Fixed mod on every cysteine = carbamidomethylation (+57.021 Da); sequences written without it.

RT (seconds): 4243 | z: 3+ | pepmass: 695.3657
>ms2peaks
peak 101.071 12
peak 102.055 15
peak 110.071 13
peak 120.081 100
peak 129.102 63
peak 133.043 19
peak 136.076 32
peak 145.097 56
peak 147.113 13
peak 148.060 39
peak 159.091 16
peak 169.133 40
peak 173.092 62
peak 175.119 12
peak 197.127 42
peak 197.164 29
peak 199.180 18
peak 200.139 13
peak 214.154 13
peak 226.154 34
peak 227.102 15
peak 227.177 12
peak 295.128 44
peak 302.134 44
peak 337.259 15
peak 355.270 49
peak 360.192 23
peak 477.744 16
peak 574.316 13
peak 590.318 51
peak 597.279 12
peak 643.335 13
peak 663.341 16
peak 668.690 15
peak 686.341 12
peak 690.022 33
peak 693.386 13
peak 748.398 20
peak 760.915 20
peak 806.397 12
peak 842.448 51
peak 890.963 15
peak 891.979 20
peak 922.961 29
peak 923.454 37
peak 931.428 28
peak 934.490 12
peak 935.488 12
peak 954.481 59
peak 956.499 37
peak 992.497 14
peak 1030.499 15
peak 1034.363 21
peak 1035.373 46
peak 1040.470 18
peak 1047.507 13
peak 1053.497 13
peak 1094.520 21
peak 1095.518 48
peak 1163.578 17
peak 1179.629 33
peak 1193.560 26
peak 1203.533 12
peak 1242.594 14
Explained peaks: [(102.055, "imm E"), (110.071, "imm H"), (136.076, "imm Y"), (145.097, "a2"), (173.092, "b2"), (175.119, "y1"), (302.134, "b3"), (477.744, "y8^2"), (590.318, "y10^2"), (643.335, "y5"), (760.915, "y13^2"), (842.448, "y14^2"), (891.979, "y15^2"), (954.481, "y8"), (956.499, "y16^2"), (1179.629, "y10")]
Best candidate: TAEVYLIDPKPVDIHSMR (fairly confident, 90%)
Modified residues: none | Elemental formula: C93H150N24O28S | Monoisotopic mass: 2083.0772 Da | Precursor mass error: -0.9 ppm | Taxon: Bacteroides intestinalis | Measured neutral mass: 2083.075 Da | Order not shown by the fragments: T1-A2, L6-D8, P9-K10, P11-D13, I14-M17

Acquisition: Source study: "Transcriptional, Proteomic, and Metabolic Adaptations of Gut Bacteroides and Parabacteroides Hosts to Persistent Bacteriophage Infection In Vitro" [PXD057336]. Proteolysis was carried out with trypsin. Spectra were recorded on Orbitrap Exploris 480 using HCD fragmentation.